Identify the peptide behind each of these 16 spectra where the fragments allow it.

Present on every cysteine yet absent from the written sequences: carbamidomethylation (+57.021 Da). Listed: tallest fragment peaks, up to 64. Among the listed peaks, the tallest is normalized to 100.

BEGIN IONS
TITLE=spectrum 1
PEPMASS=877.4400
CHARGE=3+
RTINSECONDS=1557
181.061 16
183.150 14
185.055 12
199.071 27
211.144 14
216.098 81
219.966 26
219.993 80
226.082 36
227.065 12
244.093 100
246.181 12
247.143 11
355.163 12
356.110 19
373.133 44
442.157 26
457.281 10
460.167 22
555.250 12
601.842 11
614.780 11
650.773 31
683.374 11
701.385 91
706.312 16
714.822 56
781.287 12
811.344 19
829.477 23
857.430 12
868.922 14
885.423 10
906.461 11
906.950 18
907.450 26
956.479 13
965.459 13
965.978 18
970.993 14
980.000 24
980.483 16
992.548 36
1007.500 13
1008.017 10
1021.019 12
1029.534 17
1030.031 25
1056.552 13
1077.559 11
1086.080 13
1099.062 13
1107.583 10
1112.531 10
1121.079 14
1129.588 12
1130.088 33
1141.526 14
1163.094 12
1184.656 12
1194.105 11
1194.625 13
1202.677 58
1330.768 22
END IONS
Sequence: NEESLVFVQTDKPIYKPEQTVK + a calcium ion in place of two protons (+37.947 Da) (site open)
How sure: fairly high
Not ruled out: none found
Species: Bos taurus
Fragment matches:
246.181	y2
701.385	y6
829.477	y7
992.548	y8
1202.677	y10
601.842	y10 2+
1330.768	y11
906.461	y15 2+
980.000	y16 2+
1029.534	y17 2+
1086.080	y18 2+
1129.588	y19 2+
1194.105	y20 2+
244.093	b2
373.133	b3
460.167	b4
714.822	b12 2+
965.459	b16 2+
457.281	y4-H2O
683.374	y6-H2O
1184.656	y10-H2O
970.993	y16-H2O 2+
1021.019	y17-NH3 2+
1077.559	y18-NH3 2+
1121.079	y19-NH3 2+
226.082	b2-H2O
227.065	b2-NH3
356.110	b3-NH3
442.157	b4-H2O
706.312	b12-NH3 2+
216.098	a2
183.150	int(PI-CO)
211.144	int(PI)
247.143	int(VF)
355.163	int(PEQ)
1030.031	y17 2+ iso1
1130.088	y19 2+ iso1

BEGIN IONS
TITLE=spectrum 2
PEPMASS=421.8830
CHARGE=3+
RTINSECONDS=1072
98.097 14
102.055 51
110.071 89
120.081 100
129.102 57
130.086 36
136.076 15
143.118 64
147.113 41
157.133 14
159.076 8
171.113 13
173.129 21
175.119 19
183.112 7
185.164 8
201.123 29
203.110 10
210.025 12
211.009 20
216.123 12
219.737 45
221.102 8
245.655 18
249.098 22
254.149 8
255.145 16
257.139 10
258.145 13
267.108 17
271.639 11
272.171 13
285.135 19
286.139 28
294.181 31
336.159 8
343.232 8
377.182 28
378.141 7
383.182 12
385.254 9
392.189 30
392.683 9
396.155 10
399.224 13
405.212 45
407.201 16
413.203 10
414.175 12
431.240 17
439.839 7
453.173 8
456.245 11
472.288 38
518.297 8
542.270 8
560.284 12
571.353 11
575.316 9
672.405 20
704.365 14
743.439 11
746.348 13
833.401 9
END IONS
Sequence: unknown

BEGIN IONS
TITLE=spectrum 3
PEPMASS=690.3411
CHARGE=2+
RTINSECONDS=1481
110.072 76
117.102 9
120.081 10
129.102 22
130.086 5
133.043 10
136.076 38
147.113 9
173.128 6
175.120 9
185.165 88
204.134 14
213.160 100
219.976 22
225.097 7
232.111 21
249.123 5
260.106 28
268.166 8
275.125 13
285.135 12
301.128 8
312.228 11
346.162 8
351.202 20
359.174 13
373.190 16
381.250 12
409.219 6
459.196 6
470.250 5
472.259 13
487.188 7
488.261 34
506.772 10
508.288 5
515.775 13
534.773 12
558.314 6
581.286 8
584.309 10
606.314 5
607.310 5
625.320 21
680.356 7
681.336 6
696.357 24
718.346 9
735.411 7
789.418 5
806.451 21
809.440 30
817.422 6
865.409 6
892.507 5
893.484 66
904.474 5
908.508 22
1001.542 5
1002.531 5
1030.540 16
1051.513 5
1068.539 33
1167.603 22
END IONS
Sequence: DAYHSANLVFSR
How sure: high
Not ruled out: none found
Modified residues: none; Elemental formula: C61H90N18O19; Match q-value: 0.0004; Species: Bos taurus
Fragment matches:
175.120	y1
409.219	y3
508.288	y4
735.411	y6
806.451	y7
893.484	y8
1030.540	y9
515.775	y9 2+
487.188	b4
789.418	y7-NH3
506.772	y9-H2O 2+
459.196	a4
681.336	prec-H2O 2+
110.072	immonium H
120.081	immonium F
136.076	immonium Y

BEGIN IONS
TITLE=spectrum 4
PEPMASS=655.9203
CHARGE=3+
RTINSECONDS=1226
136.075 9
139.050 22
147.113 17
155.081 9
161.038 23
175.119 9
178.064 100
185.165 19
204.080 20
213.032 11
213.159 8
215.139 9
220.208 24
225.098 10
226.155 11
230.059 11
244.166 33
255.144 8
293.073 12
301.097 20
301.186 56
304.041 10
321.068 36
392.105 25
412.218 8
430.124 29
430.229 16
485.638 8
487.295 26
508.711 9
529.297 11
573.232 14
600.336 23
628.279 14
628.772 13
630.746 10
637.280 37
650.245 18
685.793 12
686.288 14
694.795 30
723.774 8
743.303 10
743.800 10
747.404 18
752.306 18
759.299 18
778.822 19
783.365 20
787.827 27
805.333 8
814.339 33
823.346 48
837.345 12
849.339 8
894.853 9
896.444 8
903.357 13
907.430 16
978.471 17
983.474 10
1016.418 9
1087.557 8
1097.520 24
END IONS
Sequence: unidentified

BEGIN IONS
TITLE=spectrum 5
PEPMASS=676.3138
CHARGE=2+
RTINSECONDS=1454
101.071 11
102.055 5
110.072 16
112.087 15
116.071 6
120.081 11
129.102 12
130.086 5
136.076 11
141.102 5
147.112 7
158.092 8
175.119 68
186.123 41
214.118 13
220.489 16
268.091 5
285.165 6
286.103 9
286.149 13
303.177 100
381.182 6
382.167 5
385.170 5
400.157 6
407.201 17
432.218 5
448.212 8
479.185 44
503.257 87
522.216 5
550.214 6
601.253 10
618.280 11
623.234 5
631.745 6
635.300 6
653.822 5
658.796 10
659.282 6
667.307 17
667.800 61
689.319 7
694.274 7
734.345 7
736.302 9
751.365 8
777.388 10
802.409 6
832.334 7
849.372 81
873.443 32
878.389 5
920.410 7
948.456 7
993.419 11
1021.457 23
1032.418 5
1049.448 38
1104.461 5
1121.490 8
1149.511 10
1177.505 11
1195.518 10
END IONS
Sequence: NVQDAIADAEQR with a sodium ion in place of a proton (+21.982 Da) (unlocalised)
How sure: fairly high
Not ruled out: none found
Species: Homo sapiens
Fragment matches:
175.119	y1
303.177	y2
432.218	y3
503.257	y4
618.280	y5
689.319	y6
802.409	y7
873.443	y8
214.118	b2
479.185	b4
550.214	b5
734.345	b7
849.372	b8
920.410	b9
1049.448	b10
1177.505	b11
158.092	y1-NH3
285.165	y2-H2O
286.149	y2-NH3
601.253	y5-NH3
993.419	y9-NH3
1121.490	y10-NH3
832.334	b8-NH3
1032.418	b10-NH3
186.123	a2
1021.457	a10
1149.511	a11
667.307	prec-H2O 2+
667.800	prec-NH3 2+
101.071	immonium Q
102.055	immonium E
112.087	immonium R-NH3

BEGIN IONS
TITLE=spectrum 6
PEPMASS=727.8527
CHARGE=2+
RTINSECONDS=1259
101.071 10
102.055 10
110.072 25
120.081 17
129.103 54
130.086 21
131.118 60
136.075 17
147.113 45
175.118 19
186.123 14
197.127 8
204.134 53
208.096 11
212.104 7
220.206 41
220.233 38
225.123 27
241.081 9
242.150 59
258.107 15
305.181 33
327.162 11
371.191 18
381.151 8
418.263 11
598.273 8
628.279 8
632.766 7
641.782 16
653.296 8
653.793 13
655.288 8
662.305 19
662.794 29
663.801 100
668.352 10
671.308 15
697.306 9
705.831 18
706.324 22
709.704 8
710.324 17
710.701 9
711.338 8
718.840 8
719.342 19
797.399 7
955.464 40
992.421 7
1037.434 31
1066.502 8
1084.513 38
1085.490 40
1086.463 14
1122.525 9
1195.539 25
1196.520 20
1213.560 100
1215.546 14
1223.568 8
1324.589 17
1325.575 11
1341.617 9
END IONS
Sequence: IQEEGTEVELTGK with a sodium ion in place of a proton (+21.982 Da); the site is not settled
How sure: fairly high
Not ruled out: none found
Species: Bos taurus
Fragment matches:
147.113	y1
204.134	y2
305.181	y3
418.263	y4
668.352	y6
797.399	y7
955.464	y9
1084.513	y10
1213.560	y11
1341.617	y12
671.308	y12 2+
242.150	b2
371.191	b3
1037.434	b9
129.103	y1-H2O
130.086	y1-NH3
186.123	y2-H2O
1066.502	y10-H2O
1195.539	y11-H2O
1196.520	y11-NH3
598.273	y11-H2O 2+
1324.589	y12-NH3
662.305	y12-H2O 2+
662.794	y12-NH3 2+
225.123	b2-NH3
718.840	prec-H2O 2+
719.342	prec-NH3 2+
258.107	int(QE)
101.071	immonium Q
102.055	immonium E

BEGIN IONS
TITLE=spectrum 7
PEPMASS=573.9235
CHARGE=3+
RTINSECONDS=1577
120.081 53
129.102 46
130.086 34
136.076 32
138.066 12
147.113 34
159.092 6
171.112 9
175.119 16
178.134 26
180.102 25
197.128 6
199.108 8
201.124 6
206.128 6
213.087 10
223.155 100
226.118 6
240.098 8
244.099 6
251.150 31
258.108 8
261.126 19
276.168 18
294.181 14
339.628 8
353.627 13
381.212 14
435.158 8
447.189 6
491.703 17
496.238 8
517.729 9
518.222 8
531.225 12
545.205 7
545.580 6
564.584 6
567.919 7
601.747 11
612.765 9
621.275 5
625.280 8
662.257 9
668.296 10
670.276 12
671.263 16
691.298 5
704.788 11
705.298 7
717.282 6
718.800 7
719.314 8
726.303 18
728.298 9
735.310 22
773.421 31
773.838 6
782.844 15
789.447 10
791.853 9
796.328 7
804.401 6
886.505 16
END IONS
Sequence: HISSNEYIIEDSFK with a calcium ion in place of two protons (+37.947 Da) (unlocalised)
How sure: fairly high
Not ruled out: none found
Species: Plasmodium falciparum
Fragment matches:
147.113	y1
294.181	y2
381.212	y3
496.238	y4
625.280	y5
735.310	y12 2+
791.853	y13 2+
251.150	b2
353.627	b6 2+
435.158	b7 2+
491.703	b8 2+
612.765	b10 2+
670.276	b11 2+
129.102	y1-H2O
130.086	y1-NH3
276.168	y2-H2O
726.303	y12-H2O 2+
782.844	y13-H2O 2+
261.126	b5-H2O 2+
704.788	b12-H2O 2+
223.155	a2
567.919	prec-H2O 3+
201.124	int(IS)
120.081	immonium F
136.076	immonium Y

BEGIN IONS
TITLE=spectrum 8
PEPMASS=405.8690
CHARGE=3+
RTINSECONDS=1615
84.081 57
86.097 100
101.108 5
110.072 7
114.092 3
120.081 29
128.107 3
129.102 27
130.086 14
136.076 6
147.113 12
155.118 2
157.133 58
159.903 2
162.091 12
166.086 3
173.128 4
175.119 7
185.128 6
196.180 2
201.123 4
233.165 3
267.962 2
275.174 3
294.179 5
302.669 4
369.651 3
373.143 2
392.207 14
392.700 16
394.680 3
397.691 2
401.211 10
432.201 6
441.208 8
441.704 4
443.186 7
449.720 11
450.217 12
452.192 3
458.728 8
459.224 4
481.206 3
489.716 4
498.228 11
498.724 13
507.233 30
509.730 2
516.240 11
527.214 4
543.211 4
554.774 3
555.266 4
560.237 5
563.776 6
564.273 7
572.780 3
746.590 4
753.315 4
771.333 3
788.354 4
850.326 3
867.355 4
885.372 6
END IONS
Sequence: AIDDKIDLFK plus a calcium ion in place of two protons (+37.947 Da), site not determined
How sure: fairly high
Not ruled out: none found
Species: Plasmodium falciparum
Fragment matches:
147.113	y1
294.179	y2
560.237	y4
401.211	y6 2+
458.728	y7 2+
516.240	y8 2+
572.780	y9 2+
185.128	b2
129.102	y1-H2O
130.086	y1-NH3
543.211	y4-NH3
392.207	y6-H2O 2+
392.700	y6-NH3 2+
449.720	y7-H2O 2+
450.217	y7-NH3 2+
507.233	y8-H2O 2+
563.776	y9-H2O 2+
564.273	y9-NH3 2+
157.133	a2
527.214	int(ID[Cation:Ca]LF)
84.081	immonium K-NH3
86.097	immonium L/I
101.108	immonium K
120.081	immonium F

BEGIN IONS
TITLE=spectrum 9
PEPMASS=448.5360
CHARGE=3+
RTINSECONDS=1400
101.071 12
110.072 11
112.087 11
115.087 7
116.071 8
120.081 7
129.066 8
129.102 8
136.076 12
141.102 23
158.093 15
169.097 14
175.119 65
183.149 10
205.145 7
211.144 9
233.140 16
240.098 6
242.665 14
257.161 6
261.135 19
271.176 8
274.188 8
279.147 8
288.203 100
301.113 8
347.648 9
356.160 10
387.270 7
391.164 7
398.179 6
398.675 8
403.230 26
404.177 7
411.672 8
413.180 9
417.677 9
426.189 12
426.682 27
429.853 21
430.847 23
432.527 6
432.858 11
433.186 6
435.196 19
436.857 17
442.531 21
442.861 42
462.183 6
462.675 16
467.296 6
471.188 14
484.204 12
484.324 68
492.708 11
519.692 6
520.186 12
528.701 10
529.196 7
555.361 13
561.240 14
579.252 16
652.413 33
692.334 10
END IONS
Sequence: QQLAPYSDDLR plus a calcium ion in place of two protons (+37.947 Da), site not determined
How sure: low
Not ruled out: none found
Fragment matches:
175.119	y1
288.203	y2
403.230	y3
158.093	y1-NH3
271.176	y2-NH3
240.098	b2-NH3
101.071	a1
442.531	prec-H2O 3+
442.861	prec-NH3 3+
112.087	immonium R-NH3
136.076	immonium Y

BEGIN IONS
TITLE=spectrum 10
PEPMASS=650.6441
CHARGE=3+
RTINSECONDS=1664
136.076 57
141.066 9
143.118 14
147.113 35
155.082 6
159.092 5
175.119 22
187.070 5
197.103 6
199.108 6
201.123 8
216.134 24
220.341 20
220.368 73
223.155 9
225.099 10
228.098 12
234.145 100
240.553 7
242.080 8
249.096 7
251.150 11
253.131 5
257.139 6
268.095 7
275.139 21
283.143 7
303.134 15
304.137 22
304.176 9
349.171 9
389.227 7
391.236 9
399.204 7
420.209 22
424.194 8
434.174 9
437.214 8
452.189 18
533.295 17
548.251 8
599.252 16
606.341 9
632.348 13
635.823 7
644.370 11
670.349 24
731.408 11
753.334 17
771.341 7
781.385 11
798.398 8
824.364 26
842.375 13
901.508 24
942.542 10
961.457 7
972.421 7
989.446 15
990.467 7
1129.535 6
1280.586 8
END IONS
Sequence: [Acetyl]-ANSHFATAFYQHLADSK
How sure: fairly high
Not ruled out: none found
Modified residues: acetylation on the N-terminus; Elemental formula: C88H124N24O27; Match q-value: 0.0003; Species: Bos taurus
Fragment matches:
147.113	y1
234.145	y2
349.171	y3
420.209	y4
533.295	y5
670.349	y6
798.398	y7
961.457	y8
228.098	b2
452.189	b4
599.252	b5
771.341	b7
842.375	b8
989.446	b9
1280.586	b11
216.134	y2-H2O
781.385	y7-NH3
434.174	b4-H2O
753.334	b7-H2O
824.364	b8-H2O
972.421	b9-NH3
424.194	a4
187.070	int(AD)
197.103	int(SH-CO)
223.155	int(HL-CO)
225.099	int(SH)
251.150	int(HL)
437.214	int(HLAD)
136.076	immonium Y

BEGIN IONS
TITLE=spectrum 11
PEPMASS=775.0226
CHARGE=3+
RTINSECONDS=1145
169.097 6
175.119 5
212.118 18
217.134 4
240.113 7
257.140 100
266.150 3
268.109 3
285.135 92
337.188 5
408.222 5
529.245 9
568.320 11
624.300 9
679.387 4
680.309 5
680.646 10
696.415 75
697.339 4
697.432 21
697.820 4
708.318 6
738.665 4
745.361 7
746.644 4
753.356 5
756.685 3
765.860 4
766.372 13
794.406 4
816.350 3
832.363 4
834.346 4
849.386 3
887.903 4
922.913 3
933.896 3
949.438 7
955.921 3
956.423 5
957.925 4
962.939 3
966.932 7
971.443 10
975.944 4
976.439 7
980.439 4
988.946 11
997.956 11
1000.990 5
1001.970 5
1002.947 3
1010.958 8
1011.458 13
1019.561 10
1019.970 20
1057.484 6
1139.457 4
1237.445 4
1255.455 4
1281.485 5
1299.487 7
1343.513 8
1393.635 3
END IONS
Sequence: HFPPAAATDTAADAHDPARPGAK with a calcium ion in place of two protons (+37.947 Da) (unlocalised)
How sure: low
Not ruled out: none found
Fragment matches:
696.415	y7
849.386	y8
1057.484	y10
529.245	y10 2+
708.318	y14 2+
816.350	y16 2+
922.913	y19 2+
971.443	y20 2+
1019.970	y21 2+
680.309	y21 3+
285.135	b2
679.387	y7-NH3
832.363	y8-NH3
962.939	y20-NH3 2+
1010.958	y21-H2O 2+
1011.458	y21-NH3 2+
257.140	a2
169.097	int(PA)
266.150	int(PPA)
337.188	int(PPAA)
408.222	int(PPAAA)
680.646	y21 3+ iso1

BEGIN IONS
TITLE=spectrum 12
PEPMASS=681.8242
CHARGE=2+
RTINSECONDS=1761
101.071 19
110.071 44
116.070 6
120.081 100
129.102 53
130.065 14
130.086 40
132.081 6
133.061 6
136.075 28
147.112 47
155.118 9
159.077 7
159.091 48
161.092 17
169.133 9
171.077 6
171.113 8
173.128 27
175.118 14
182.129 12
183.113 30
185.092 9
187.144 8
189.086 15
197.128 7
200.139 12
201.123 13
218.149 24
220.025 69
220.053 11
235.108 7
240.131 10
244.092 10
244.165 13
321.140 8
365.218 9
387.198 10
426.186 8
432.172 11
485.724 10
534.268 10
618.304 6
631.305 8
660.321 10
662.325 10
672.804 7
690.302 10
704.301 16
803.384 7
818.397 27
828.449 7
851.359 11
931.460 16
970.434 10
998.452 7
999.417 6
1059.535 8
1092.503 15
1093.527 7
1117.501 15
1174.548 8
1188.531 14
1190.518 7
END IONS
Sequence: no peptide assigned

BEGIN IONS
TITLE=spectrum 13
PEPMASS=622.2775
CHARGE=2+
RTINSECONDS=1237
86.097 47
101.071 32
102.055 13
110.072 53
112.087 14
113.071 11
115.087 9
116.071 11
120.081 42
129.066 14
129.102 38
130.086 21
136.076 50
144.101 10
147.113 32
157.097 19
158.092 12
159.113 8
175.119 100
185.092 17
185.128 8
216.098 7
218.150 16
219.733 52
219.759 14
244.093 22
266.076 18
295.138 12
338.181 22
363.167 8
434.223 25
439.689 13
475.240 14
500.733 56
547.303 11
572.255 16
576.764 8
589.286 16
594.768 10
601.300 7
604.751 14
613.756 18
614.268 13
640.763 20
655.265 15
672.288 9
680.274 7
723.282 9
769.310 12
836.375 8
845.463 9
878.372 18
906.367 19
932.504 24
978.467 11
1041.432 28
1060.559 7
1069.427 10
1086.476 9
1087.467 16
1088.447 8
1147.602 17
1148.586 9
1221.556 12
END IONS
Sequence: AGDFLENHYR plus a sodium ion in place of a proton (+21.982 Da), site not determined
How sure: fairly high
Not ruled out: none found
Species: Bos taurus
Fragment matches:
175.119	y1
338.181	y2
475.240	y3
589.286	y4
500.733	y7 2+
129.066	b2
244.093	b3
655.265	b6
769.310	b7
906.367	b8
1069.427	b9
158.092	y1-NH3
572.255	y4-NH3
723.282	y5-NH3
836.375	y6-NH3
101.071	a2
216.098	a3
878.372	a8
1041.432	a9
613.756	prec-NH3 2+
266.076	int(E[Cation:Na]N)
86.097	immonium L/I
110.072	immonium H
112.087	immonium R-NH3
120.081	immonium F
136.076	immonium Y

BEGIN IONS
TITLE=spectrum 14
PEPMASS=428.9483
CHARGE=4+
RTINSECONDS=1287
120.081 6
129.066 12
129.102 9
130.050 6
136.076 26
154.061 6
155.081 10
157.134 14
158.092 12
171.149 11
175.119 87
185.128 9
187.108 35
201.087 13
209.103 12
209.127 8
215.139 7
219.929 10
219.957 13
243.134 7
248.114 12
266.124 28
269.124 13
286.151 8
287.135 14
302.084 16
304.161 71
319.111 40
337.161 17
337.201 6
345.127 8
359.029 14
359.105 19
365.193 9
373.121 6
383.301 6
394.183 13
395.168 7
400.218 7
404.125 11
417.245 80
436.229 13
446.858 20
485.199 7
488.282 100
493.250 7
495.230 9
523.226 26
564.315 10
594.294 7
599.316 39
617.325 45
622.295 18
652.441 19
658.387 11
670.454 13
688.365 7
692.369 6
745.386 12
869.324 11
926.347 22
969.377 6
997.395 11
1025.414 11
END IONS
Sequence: HESIEENEQEINNK
How sure: low
Not ruled out: none found
Fragment matches:
488.282	y4
617.325	y5
745.386	y6
129.102	y1-H2O
599.316	y5-H2O

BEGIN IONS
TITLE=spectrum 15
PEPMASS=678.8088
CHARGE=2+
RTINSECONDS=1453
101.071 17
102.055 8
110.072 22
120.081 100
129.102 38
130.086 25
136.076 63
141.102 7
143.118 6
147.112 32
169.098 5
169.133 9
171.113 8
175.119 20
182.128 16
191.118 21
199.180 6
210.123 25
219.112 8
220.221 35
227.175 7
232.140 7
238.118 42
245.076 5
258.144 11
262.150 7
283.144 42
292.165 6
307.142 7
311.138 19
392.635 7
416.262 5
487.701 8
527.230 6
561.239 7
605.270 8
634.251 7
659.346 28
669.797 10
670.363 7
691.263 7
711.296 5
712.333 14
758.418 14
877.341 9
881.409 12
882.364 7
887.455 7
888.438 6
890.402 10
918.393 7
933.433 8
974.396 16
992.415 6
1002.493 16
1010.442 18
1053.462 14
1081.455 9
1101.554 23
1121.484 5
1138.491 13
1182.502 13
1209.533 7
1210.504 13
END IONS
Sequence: unknown

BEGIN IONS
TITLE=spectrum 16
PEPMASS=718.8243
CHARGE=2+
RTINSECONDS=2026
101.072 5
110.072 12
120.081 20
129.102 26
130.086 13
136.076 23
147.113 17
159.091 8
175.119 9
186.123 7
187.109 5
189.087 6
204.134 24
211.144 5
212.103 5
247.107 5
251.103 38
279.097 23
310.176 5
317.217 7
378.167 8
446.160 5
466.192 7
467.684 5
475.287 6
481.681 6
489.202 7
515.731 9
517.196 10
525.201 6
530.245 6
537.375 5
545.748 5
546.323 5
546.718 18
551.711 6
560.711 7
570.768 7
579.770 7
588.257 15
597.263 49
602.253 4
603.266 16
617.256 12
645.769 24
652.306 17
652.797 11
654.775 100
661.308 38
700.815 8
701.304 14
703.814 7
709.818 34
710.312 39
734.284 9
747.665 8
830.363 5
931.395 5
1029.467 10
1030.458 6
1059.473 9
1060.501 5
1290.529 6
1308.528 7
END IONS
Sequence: DYVAQFEASALGK and a calcium ion in place of two protons (+37.947 Da), position not fixed by the fragments
How sure: fairly high
Not ruled out: none found
Species: Bos taurus
Fragment matches:
147.113	y1
204.134	y2
317.217	y3
475.287	y5
546.323	y6
1059.473	y10
530.245	y10 2+
579.770	y11 2+
661.308	y12 2+
279.097	b2
378.167	b3
1290.529	b12
129.102	y1-H2O
130.086	y1-NH3
186.123	y2-H2O
187.109	y2-NH3
570.768	y11-H2O 2+
652.306	y12-H2O 2+
652.797	y12-NH3 2+
251.103	a2
709.818	prec-H2O 2+
710.312	prec-NH3 2+
101.072	immonium Q
120.081	immonium F
136.076	immonium Y

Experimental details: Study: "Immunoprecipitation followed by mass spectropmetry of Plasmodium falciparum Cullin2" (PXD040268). Organism of origin: Plasmodium falciparum 3D7. The digest was prepared with trypsin. Instrument: Q Exactive HF; fragmentation: HCD.